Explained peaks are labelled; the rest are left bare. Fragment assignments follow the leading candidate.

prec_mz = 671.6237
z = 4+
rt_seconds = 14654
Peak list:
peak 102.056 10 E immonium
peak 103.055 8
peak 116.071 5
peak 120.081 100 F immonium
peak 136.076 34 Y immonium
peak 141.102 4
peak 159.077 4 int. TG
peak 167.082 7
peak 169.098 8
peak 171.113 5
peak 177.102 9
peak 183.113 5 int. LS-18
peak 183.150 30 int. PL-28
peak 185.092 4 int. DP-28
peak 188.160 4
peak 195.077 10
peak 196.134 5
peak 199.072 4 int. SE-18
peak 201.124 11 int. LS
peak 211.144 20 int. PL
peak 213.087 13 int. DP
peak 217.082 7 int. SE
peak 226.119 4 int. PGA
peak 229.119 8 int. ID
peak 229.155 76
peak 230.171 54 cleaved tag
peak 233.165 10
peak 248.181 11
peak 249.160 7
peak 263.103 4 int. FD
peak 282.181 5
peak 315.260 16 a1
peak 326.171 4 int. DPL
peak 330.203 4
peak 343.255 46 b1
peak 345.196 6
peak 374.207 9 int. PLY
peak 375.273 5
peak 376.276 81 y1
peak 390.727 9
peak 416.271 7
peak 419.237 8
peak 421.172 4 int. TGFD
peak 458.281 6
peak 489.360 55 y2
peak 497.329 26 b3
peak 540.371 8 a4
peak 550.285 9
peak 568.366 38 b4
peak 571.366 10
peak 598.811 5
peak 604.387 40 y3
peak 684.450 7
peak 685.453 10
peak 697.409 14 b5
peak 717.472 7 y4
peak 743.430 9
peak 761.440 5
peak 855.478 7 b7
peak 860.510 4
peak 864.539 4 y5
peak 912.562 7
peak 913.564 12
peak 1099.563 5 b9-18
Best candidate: (+229.16)-LPGAETGFDPLYLSEFIDIK(+229.16) (secure)
Bonds covered: 10 of 19 | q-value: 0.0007 | Measured neutral mass: 2682.466 Da

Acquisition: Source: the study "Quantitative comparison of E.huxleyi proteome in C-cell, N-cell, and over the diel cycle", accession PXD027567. The analysed material came from Emiliania huxleyi. Protease used: trypsin. Instrument: Q Exactive HF (fragmentation by HCD).